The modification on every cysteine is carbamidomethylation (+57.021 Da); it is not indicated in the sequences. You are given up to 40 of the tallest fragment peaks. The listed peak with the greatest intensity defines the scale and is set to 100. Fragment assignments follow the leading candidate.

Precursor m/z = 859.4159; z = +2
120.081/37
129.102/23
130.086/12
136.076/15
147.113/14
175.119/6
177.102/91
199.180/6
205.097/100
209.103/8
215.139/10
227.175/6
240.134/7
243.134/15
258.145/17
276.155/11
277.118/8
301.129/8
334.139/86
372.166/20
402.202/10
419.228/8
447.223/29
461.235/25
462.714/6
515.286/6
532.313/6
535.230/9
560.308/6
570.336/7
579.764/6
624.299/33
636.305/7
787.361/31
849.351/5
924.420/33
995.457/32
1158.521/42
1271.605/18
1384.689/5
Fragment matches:
120.081  immonium F
129.102  y1-18
130.086  y1-17
136.076  immonium Y
147.113  y1
177.102  a2
199.180  int. LL-28
205.097  b2
209.103  int. AH
215.139  int. EL-28
227.175  int. LL
243.134  int. EL
258.145  y2-18
276.155  y2
277.118  int. FE
301.129  int. HY
334.139  b3
372.166  int. YAH
419.228  a4
447.223  b4
461.235  y4
462.714  y7^2
532.313  a5
535.230  int. YAHY
560.308  b5
579.764  y9^2
624.299  y5
636.305  y10^2
787.361  y6
924.420  y7
995.457  y8
1158.521  y9
1271.605  y10
1384.689  y11
First choice: GFELLYAHYYGQEK
Probability: 99%
Lower-ranked matches: none close
Formula: C82H112N18O23 | Explained intensity: 95% | Cleavages seen: 11 of 13 | Protein: N-acetyl-D-glucosamine kinase (nagK, B6EKQ4) | Species: Aliivibrio salmonicida | Precursor neutral mass: 1716.817 Da

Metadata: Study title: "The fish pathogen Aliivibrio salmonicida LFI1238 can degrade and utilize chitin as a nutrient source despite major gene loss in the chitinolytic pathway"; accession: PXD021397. Species: Aliivibrio salmonicida LFI1238. The sample: strain: LFI1238; medium: minimal medium with 1% beta-chitin as sole carbon source; time: mid-exponential phase. The enzyme used for digestion was trypsin. How were the spectra acquired? On Q Exactive, using HCD.